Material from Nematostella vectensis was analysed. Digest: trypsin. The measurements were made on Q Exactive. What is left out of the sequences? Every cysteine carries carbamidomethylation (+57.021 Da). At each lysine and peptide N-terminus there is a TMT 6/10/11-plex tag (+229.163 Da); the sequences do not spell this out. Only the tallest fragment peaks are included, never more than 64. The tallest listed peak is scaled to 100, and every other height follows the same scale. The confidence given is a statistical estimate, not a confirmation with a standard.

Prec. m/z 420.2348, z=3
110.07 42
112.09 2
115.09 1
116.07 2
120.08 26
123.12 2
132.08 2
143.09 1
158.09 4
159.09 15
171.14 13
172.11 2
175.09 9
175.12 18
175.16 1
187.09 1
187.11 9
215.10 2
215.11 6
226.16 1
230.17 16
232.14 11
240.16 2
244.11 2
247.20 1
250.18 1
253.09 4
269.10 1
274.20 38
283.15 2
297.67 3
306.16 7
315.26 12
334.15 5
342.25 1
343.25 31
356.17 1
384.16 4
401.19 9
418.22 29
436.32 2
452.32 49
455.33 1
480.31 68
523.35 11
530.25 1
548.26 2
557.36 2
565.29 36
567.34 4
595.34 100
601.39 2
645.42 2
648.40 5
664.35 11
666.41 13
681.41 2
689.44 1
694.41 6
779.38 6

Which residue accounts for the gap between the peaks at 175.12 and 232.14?
gap=57.02; residue=glycine (G); residue mass=57.02

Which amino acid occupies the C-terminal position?
R, that is, arginine.

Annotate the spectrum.
110.07,H immonium
112.09,R-17 immonium
120.08,F immonium
158.09,y1-17
159.09,W immonium
175.12,y1
187.11,DV-28 internal
215.10,DV internal
215.11,y2-17
230.17,cleaved tag
232.14,y2
244.11,WG internal
253.09,HD internal
283.15,y4^2
306.16,FW-28 internal
315.26,a1
334.15,FW internal
343.25,b1
401.19,y3-17
418.22,y3
452.32,a2
480.31,b2
548.26,y4-17
565.29,y4
567.34,a3
595.34,b3
664.35,y5
666.41,a4
694.41,b4
779.38,y6

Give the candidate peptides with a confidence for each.
IHDVFWGR
How sure: 0.99

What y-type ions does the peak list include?
y1, y2, y3, y4, y5 and y6.